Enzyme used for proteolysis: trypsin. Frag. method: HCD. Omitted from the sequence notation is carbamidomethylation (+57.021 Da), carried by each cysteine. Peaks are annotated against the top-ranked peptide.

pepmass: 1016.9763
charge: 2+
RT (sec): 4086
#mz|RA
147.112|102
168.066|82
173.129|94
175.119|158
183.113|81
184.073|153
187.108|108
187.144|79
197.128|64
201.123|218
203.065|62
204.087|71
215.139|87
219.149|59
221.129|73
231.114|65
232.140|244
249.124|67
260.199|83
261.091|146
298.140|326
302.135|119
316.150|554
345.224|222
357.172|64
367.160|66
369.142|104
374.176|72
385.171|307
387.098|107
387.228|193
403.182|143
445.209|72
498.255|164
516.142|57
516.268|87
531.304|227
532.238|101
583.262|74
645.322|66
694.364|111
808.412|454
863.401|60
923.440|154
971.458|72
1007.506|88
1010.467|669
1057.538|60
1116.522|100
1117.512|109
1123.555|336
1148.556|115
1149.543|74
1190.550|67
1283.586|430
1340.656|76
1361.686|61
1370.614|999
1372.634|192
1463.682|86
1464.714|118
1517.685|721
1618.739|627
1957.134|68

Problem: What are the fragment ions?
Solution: 1370.61: y11, 1517.69: y12, 1010.47: y8, 1618.74: y13, 316.15: b3, 808.41: y6, 1283.59: y10, 1123.56: y9, 298.14: b3-H2O, 232.14: y2, 531.30: y4, 345.22: y3, 201.12: b2, 498.26: b5-H2O, 175.12: y1, 923.44: y7, 403.18: internal-SDVT, 302.14: internal-SDV, 694.36: y5, 173.13: a2, 516.27: b5, 183.11: b2-H2O, 221.13: internal-TF-CO, 249.12: internal-TF, 645.32: b6-H2O, 231.11: internal-TF-H2O, 203.07: internal-SD

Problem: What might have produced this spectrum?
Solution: ISDVTFSCISDNYWLGR (prob. 99%)

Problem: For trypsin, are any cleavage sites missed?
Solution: There are none.

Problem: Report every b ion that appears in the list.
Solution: b2, b3 and b5.

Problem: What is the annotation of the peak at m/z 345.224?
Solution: Ion: y3. m/z: 345.224. Corresponds to the last 3 residues (LGR), charge 1+.

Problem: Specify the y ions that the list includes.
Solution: y1, y2, y3, y4, y5, y6, y7, y8, y9, y10, y11, y12 and y13.